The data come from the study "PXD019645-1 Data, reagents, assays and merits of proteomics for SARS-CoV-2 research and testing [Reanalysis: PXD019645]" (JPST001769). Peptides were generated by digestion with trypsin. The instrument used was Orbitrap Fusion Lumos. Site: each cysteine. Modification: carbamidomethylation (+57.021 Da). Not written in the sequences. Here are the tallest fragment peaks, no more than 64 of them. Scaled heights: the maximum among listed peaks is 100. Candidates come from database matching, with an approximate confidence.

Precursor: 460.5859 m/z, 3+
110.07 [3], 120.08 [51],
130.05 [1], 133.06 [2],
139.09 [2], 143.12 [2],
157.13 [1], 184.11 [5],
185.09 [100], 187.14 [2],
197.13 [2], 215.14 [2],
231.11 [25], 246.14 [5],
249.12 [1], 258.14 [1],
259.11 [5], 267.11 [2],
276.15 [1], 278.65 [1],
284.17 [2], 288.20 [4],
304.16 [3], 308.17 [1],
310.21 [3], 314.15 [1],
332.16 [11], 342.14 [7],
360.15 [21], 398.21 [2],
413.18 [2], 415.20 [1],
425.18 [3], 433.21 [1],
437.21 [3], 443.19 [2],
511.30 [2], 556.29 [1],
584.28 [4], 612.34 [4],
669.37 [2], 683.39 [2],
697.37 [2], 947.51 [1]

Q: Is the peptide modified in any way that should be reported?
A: No reportable modification.

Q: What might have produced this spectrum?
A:
1. AVHEFLATLNHK - firm, 99%

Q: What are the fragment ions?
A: 284.17 y2 | 398.21 y3 | 511.30 y4 | 612.34 y5 | 683.39 y6 | 308.17 b3 | 437.21 b4 | 584.28 b5 | 697.37 b6 | 143.12 a2 | 556.29 a5 | 669.37 a6 | 110.07 imm(H) | 120.08 imm(F)